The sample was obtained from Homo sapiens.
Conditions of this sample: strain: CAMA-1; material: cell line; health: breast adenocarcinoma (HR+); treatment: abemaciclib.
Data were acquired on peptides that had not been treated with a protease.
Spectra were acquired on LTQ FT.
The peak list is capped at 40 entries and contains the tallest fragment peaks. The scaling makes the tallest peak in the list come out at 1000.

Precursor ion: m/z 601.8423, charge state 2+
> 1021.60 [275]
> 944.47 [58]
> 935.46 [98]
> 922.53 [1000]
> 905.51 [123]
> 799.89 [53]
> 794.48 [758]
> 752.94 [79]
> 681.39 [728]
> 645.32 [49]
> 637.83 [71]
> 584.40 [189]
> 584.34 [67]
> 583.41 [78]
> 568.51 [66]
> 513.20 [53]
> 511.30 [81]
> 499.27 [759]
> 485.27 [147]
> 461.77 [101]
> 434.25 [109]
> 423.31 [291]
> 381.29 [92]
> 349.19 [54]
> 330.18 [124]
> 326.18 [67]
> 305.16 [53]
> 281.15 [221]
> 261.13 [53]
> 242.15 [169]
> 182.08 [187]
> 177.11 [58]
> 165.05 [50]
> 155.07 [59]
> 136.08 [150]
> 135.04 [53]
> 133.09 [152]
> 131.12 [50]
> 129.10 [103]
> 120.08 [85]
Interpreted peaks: 182.08 is y_1 +Y | 281.15 is y_2 +V | 485.27 is b_4 | 681.39 is b_6 +PV | 794.48 is b_7 +L | 922.53 is b_8 +Q | 461.77 is b_8++ | 1021.60 is b_9 +V | 511.30 is b_9++ | 905.51 is b_8-NH3 | 242.15 is internal QI | 136.08 is imm(Y)
Rank 1: KQIDPVLQVY [0.99]
Chemical formula: C56H91N13O16
Monoisotopic mass: 1201.6707 Da
Share of listed intensity explained: 56%
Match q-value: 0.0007
Protein match: Tyrosine-protein kinase JAK2 (JAK2, O60674)
Taxon: Homo sapiens
Stretches of unproven order: K1-D4, P5-V6